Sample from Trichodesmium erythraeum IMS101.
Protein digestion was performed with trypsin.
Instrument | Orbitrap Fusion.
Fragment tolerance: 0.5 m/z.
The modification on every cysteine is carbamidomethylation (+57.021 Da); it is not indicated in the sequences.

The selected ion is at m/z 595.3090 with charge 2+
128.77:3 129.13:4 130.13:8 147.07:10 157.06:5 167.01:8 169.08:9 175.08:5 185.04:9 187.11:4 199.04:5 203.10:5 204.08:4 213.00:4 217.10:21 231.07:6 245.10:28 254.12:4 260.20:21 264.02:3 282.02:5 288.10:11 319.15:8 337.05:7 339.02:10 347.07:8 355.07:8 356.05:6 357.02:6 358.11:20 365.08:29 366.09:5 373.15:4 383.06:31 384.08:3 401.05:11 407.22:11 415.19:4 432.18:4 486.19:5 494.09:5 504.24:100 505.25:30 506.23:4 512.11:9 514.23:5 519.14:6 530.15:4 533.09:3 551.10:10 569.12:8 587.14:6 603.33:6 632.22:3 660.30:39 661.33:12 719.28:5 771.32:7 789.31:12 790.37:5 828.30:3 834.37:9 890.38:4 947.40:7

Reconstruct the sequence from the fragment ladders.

Given a precursor m/z of 595.3090 and a charge of 2+, the neutral mass equals 1188.603 Da.

y series, reading in from the C-terminus, initial value water plus a proton (19.018):
y1 147.07: +128.05 = K/Q
y2 260.20: +113.13 = L/I
y3 407.22: +147.02 = F
y4 504.24: +97.02 = P
y5 603.33: +99.09 = V
y6 660.30: +56.97 = G
y7 789.31: +129.01 = E
y8 890.38: +101.07 = T
Final y -> MH+: 299.23 = a gap that could be L/I + W

b-ion ladder, read starting at the N-terminus, from a single proton (1.007):
b2 199.04: +198.03 = a gap that could be P + T, or V + V
b4 401.05: +202.01 = a gap that could be A + M, or D + S, or T + T
b5 530.15: +129.10 = E
b6 587.14: +56.99 = G

Given the precursor mass, the b ion at 199.04 and the y ion at 890.38 break bonds that are 101.20 apart: T

What the steps support is {198.03}TTEGVPFL(K/Q); they leave the rest open. Each L may be isoleucine.

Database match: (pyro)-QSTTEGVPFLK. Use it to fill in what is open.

(pyro)-QS accounts for the 198.03 gap (calc. 198.064).
Calculated mass 1188.603 Da; observed 1188.603 Da.

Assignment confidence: very strong
Fragment ions: 147.07 (y1), 260.20 (y2), 407.22 (y3), 504.24 (y4), 603.33 (y5), 660.30 (y6), 789.31 (y7), 890.38 (y8), 199.04 (b2), 401.05 (b4), 530.15 (b5), 587.14 (b6), 129.13 (y1-H2O), 486.19 (y4-H2O), 771.32 (y7-H2O), 282.02 (b3-H2O), 383.06 (b4-H2O), 512.11 (b5-H2O), 569.12 (b6-H2O), 373.15 (a4), 505.25 (y4 M+1), 661.33 (y6 M+1), 790.37 (y7 M+1)